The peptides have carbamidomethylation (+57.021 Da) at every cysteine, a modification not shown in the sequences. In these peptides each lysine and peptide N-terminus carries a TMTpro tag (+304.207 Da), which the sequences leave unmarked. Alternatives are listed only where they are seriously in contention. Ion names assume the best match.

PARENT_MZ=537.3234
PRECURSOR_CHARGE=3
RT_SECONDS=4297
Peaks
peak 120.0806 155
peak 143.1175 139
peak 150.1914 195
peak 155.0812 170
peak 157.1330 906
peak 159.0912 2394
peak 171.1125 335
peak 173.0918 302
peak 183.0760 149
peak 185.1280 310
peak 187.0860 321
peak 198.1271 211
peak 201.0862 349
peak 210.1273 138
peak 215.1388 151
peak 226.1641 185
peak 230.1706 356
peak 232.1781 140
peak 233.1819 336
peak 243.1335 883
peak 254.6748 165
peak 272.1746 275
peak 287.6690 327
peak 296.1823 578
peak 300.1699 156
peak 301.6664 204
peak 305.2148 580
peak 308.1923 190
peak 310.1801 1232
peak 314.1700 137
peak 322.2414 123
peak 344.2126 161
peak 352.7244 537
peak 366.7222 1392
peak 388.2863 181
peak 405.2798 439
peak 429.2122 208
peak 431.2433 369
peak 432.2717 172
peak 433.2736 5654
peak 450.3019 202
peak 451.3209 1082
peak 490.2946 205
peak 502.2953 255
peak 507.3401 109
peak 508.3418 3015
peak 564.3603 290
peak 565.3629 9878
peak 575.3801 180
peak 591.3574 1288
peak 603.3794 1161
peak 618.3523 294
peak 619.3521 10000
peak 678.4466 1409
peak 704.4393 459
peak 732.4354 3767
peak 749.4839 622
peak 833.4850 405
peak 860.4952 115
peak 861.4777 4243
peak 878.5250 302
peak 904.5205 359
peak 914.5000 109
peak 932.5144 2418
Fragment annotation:
- 143.1175: int(LG-CO)
- 157.1330: int(AL-CO)
- 159.0912: imm W
- 171.1125: int(LG)
- 173.0918: int(EA-CO)
- 183.0760: int(EA-H2O)
- 185.1280: int(AL)
- 201.0862: int(EA)
- 215.1388: int(LE-CO)
- 226.1641: y1++
- 243.1335: int(LE)
- 254.6748: y2++
- 272.1746: int(WL-CO)
- 300.1699: int(WL)
- 305.2148: cleaved tag
- 314.1700: int(LEA)
- 405.2798: a1
- 429.2122: int(WLE)
- 433.2736: b1
- 451.3209: y1
- 508.3418: y2
- 565.3629: y3
- 591.3574: a2
- 619.3521: b2
- 678.4466: y4
- 704.4393: a3
- 732.4354: b3
- 749.4839: y5
- 833.4850: a4
- 861.4777: b4
- 878.5250: y6
- 904.5205: a5
- 914.5000: b5-H2O
- 932.5144: b5
First choice: QWLEALGGK
How sure: 99%
Competing matches: n/a
Modifications: only the fixed ones
Calculated mass: 1608.9485 Da
Precursor mass error: -0.1 ppm
Intensity explained: 84%
Bond coverage: 8 of 8
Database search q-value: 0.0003
Order not shown by the fragments: none

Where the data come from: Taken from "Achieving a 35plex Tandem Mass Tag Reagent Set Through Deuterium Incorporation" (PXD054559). Taxon: Homo sapiens. The sample: material: cells. The digestion used trypsin. Fragmentation | HCD.